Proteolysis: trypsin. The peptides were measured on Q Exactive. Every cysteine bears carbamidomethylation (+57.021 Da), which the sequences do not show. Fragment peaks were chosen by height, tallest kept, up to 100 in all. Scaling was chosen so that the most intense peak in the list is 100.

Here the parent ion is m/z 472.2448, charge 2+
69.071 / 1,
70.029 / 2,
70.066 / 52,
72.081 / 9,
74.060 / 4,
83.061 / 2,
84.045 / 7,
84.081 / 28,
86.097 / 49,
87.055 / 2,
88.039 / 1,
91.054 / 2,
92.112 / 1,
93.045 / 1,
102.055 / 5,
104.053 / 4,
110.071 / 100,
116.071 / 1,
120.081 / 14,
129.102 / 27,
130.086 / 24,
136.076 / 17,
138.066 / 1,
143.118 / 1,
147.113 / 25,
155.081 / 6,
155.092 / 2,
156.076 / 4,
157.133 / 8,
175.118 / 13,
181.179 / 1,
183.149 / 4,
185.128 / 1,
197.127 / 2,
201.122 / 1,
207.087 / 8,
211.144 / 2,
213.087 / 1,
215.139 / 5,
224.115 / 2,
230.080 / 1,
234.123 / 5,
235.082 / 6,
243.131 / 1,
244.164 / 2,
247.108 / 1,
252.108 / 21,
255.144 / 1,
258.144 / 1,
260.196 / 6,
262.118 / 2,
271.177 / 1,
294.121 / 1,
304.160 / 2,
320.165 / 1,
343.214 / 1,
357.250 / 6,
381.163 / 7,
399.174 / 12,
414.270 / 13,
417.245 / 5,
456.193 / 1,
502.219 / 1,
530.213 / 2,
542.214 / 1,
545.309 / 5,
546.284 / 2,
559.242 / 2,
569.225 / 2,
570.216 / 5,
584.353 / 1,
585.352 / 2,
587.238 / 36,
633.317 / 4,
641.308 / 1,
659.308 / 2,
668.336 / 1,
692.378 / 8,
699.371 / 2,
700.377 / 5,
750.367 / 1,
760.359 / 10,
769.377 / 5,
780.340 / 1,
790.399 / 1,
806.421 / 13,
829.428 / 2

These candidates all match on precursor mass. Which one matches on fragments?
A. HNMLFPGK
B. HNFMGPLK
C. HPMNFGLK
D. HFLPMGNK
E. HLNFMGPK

Answer: B
A count of matched b and y ions gives 4 for A, 12 for B, 3 for C, 2 for D and 3 for E.

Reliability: confident
Marked peaks:
70.066  immonium P
84.081  immonium K-NH3
86.097  immonium L/I
87.055  immonium N
104.053  immonium M
110.071  immonium H
120.081  immonium F
129.102  y1-H2O
130.086  y1-NH3
147.113  y1
155.081  internal GP
183.149  internal PL-CO
211.144  internal PL
224.115  a2
234.123  internal NF-CO
235.082  b2-NH3
252.108  b2
260.196  y2
262.118  internal NF
294.121  b5²⁺
357.250  y3
381.163  b3-H2O
399.174  b3
414.270  y4
502.219  a4
530.213  b4
545.309  y5
559.242  a5
569.225  b5-H2O
570.216  b5-NH3
587.238  b5
692.378  y6
780.340  b7-NH3
806.421  y7